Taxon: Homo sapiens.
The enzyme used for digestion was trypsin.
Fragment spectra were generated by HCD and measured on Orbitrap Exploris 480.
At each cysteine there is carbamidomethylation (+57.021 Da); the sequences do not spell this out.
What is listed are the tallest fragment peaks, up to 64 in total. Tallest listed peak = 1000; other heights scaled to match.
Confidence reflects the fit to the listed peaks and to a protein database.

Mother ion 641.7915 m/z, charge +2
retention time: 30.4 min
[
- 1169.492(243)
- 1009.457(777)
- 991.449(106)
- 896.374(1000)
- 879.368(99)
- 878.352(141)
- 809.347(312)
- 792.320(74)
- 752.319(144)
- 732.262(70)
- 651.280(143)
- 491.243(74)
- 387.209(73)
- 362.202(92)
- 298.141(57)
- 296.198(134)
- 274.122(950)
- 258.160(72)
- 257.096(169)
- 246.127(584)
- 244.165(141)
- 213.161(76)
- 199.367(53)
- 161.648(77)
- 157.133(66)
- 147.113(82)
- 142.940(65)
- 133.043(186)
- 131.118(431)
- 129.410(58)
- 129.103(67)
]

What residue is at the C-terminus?
K, lysine.

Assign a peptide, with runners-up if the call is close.
ICLSGTCENTK
Probability: 0.99
Alternatives: n/a

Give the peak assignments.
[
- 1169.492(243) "y10"
- 1009.457(777) "y9"
- 991.449(106) "y9-H2O"
- 896.374(1000) "y8"
- 879.368(99) "y8-NH3"
- 878.352(141) "y8-H2O"
- 809.347(312) "y7"
- 792.320(74) "y7-NH3"
- 752.319(144) "y6"
- 732.262(70) "?"
- 651.280(143) "y5"
- 491.243(74) "y4"
- 387.209(73) "b3"
- 362.202(92) "y3"
- 298.141(57) "?"
- 296.198(134) "?"
- 274.122(950) "b2"
- 258.160(72) "?"
- 257.096(169) "?"
- 246.127(584) "a2"
- 244.165(141) "?"
- 213.161(76) "?"
- 199.367(53) "?"
- 161.648(77) "?"
- 157.133(66) "?"
- 147.113(82) "y1"
- 142.940(65) "?"
- 133.043(186) "C(cam) immonium"
- 131.118(431) "?"
- 129.410(58) "?"
- 129.103(67) "y1-H2O"
]

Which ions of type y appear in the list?
y1, y3, y4, y5, y6, y7, y8, y9 and y10.

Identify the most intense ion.
The ion at m/z 896.374 is y8, corresponding to the last 8 residues (SGTCENTK), charge 1+.

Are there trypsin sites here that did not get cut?
Missed cleavages: none.